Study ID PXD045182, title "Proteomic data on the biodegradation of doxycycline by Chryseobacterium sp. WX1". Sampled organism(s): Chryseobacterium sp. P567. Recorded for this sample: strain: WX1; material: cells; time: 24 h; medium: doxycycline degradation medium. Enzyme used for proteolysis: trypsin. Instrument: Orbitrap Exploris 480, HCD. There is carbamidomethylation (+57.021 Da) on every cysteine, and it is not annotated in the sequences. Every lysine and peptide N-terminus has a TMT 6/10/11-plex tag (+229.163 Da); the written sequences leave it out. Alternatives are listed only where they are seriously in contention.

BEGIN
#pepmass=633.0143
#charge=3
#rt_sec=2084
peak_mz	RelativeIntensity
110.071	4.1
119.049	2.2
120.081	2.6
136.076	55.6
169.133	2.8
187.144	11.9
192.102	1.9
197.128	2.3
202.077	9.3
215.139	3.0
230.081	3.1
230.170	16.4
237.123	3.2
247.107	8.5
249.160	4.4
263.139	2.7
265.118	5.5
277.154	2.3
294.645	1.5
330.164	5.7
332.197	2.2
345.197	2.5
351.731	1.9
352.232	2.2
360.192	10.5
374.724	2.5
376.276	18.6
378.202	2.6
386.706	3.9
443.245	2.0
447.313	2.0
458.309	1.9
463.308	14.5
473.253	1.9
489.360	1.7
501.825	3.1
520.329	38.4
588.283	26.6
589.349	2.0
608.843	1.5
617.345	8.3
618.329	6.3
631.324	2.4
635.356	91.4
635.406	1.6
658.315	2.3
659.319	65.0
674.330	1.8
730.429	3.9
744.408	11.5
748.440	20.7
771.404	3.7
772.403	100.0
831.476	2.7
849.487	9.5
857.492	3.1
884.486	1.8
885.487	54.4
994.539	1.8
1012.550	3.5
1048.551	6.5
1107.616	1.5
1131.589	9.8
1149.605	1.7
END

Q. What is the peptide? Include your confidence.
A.
* DQDAILYTLN[Deamidated]GSK - 0.99

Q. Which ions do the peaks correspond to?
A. b(5) (772.403), y(4) (635.356), b(4) (659.319), imm(Y) (136.076), b(6) (885.487), y(3) (520.329), b(3) (588.283), y(5) (748.440), y(1) (376.276), tag ion (230.170), y(2) (463.308), int. TL-CO (187.144), a(5) (744.408), int. LYT-H2O (360.192), b(8)-H2O (1131.589), y(6) (849.487), int. YT-H2O (247.107), y(4)-H2O (617.345), b(7) (1048.551), y(4)-NH3 (618.329), int. TLN[Deamidated] (330.164), int. YT (265.118), int. LY-CO (249.160), y(5)-H2O (730.429), y(7) (1012.550), int. YT-CO (237.123), a(6) (857.492), int. TL (215.139), y(6)-H2O (831.476), int. LYT (378.202), y(5)++ (374.724), b(1) (345.197), a(4) (631.324), int. TL-H2O (197.128), int. LY (277.154), b(2) (473.253), y(7)-H2O (994.539), b(8) (1149.605), y(8)-H2O (1107.616)